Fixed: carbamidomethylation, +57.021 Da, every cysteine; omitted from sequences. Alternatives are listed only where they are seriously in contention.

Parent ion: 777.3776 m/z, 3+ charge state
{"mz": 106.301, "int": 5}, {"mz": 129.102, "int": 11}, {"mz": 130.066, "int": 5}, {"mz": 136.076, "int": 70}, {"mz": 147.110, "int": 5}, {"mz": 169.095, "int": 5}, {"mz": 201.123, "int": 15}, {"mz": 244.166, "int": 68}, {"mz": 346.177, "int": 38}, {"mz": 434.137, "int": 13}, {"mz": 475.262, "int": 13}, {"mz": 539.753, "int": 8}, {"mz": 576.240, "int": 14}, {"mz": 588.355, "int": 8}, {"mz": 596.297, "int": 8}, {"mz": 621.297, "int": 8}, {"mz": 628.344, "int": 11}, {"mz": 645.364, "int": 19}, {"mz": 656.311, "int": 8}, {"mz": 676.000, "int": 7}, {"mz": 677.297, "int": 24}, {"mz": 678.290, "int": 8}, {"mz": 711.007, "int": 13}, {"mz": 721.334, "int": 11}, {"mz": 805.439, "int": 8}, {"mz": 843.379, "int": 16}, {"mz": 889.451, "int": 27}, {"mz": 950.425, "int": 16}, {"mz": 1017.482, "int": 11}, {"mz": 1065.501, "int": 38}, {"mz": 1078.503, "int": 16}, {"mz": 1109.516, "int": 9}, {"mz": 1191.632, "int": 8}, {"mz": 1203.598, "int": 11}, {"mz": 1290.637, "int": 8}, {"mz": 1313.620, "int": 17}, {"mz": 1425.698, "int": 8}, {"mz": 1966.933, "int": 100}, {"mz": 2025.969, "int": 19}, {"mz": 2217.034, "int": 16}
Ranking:
- ISYPAIESHEWQIVTGCDPK (very high)
Molecular formula: C104H156N26O33S; Theoretical neutral mass: 2329.1049 Da; Error: +2.6 ppm; Share of listed intensity explained: 73%; Bond coverage: 11 of 19; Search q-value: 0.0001; Observed mass: 2329.111 Da; Stretches of unproven order: P4-I6, E7-E10, I13-V14, G16-D18
Marked peaks:
{"mz": 106.301, "int": 5} "n/a", {"mz": 129.102, "int": 11} "y1-H2O", {"mz": 130.066, "int": 5} "n/a", {"mz": 136.076, "int": 70} "imm(Y)", {"mz": 147.110, "int": 5} "y1", {"mz": 169.095, "int": 5} "n/a", {"mz": 201.123, "int": 15} "b2", {"mz": 244.166, "int": 68} "y2", {"mz": 346.177, "int": 38} "b3-H2O", {"mz": 434.137, "int": 13} "int(TGCD)", {"mz": 475.262, "int": 13} "n/a", {"mz": 539.753, "int": 8} "n/a", {"mz": 576.240, "int": 14} "y5", {"mz": 588.355, "int": 8} "n/a", {"mz": 596.297, "int": 8} "n/a", {"mz": 621.297, "int": 8} "n/a", {"mz": 628.344, "int": 11} "n/a", {"mz": 645.364, "int": 19} "b6", {"mz": 656.311, "int": 8} "y17^3+", {"mz": 676.000, "int": 7} "n/a", {"mz": 677.297, "int": 24} "y6", {"mz": 678.290, "int": 8} "n/a", {"mz": 711.007, "int": 13} "n/a", {"mz": 721.334, "int": 11} "b12^2+", {"mz": 805.439, "int": 8} "n/a", {"mz": 843.379, "int": 16} "y14^2+", {"mz": 889.451, "int": 27} "y8", {"mz": 950.425, "int": 16} "n/a", {"mz": 1017.482, "int": 11} "n/a", {"mz": 1065.501, "int": 38} "y18^2+", {"mz": 1078.503, "int": 16} "n/a", {"mz": 1109.516, "int": 9} "b10-H2O", {"mz": 1191.632, "int": 8} "n/a", {"mz": 1203.598, "int": 11} "y10", {"mz": 1290.637, "int": 8} "n/a", {"mz": 1313.620, "int": 17} "b11", {"mz": 1425.698, "int": 8} "n/a", {"mz": 1966.933, "int": 100} "y17", {"mz": 2025.969, "int": 19} "n/a", {"mz": 2217.034, "int": 16} "y19"

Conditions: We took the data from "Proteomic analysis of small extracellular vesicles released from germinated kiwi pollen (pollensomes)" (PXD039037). The specimen is from Actinidia chinensis. Conditions of this sample: material: extracellular vesicles from pollen; treatment: germinated pollen; medium: germination medium (10% sucrose, boric acid, calcium nitrate). Proteolysis: trypsin. The instrument used was TripleTOF 6600.